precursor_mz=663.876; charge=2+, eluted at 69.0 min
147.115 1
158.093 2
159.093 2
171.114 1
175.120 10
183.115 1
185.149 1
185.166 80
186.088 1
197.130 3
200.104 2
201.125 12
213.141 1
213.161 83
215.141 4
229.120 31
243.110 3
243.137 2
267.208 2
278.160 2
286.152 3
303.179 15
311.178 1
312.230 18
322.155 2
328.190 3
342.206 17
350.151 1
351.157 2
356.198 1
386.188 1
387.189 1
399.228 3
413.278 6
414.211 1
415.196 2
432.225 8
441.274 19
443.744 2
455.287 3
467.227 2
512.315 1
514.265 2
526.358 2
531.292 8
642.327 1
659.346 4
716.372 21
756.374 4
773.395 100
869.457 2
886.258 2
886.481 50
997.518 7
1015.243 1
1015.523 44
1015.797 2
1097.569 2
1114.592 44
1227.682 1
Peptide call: VIVEIGGQVEQR, 99%
Mods: none | Bond coverage: 11 of 11 | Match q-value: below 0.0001 | Observed mass: 1325.737 Da
Assigned peaks:
147.115 1 ?
158.093 2 y1-NH3+
159.093 2 ?
171.114 1 int IG
175.120 10 y1+
183.115 1 ?
185.149 1 ?
185.166 80 a2+
186.088 1 int GQ
197.130 3 ?
200.104 2 ?
201.125 12 int VE-CO
213.141 1 ?
213.161 83 b2+
215.141 4 int EI-CO
229.120 31 int VE
243.110 3 int GGQ
243.137 2 int EI
267.208 2 ?
278.160 2 ?
286.152 3 y2-NH3+
303.179 15 y2+
311.178 1 ?
312.230 18 b3+
322.155 2 ?
328.190 3 ?
342.206 17 int IVE
350.151 1 ?
351.157 2 ?
356.198 1 int IGGQ
386.188 1 ?
387.189 1 ?
399.228 3 int VEIG
413.278 6 a4+
414.211 1 y3-H2O+
415.196 2 y3-NH3+
432.225 8 y3+
441.274 19 b4+
443.744 2 y8++
455.287 3 int IVEI
467.227 2 ?
512.315 1 ?
514.265 2 y4-NH3+
526.358 2 ?
531.292 8 y4+
642.327 1 y5-NH3+
659.346 4 y5+
716.372 21 y6+
756.374 4 y7-NH3+
773.395 100 y7+
869.457 2 y8-NH3+
886.258 2 ?
886.481 50 y8+
997.518 7 y9-H2O+
1015.243 1 ?
1015.523 44 y9+
1015.797 2 ?
1097.569 2 y10-NH3+
1114.592 44 y10+
1227.682 1 y11+

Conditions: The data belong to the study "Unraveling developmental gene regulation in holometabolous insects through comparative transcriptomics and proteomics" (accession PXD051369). Taxonomy: Bombyx mori. Digestion: trypsin. The spectra come from Orbitrap Exploris 480, and fragmentation was by HCD.